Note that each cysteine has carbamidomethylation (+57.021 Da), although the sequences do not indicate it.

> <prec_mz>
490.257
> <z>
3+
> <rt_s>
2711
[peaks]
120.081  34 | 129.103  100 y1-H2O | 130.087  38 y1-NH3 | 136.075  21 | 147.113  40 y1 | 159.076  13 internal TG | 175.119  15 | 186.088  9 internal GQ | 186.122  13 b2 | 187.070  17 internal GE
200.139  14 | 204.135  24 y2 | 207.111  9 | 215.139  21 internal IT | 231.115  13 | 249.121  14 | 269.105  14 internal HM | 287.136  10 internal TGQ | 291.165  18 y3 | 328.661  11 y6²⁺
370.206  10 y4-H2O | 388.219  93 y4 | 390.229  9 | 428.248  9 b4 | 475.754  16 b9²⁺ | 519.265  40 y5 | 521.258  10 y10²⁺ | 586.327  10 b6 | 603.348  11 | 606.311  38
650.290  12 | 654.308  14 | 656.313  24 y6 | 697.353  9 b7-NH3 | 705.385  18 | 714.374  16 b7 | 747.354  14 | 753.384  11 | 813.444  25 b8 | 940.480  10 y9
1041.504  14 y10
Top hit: KGEITGQVHMPSGK, confident
Share of listed intensity explained: 71%
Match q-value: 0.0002
Protein match: Filamin B (Flnb, A0A0G2JXT8)
Order taken from the database: K1-G2, E3-I4

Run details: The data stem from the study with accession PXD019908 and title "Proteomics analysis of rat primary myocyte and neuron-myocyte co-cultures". Species sampled: Rattus norvegicus. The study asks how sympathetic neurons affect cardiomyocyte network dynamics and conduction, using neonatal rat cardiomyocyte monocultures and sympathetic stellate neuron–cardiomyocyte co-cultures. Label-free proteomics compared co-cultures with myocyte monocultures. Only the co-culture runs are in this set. Sample conditions: material: neonatal cardiomyocyte and sympathetic neuron co-culture cells; treatment: co-culture with sympathetic stellate neurons. The enzyme used for digestion was trypsin. What were the spectra measured on? Q Exactive.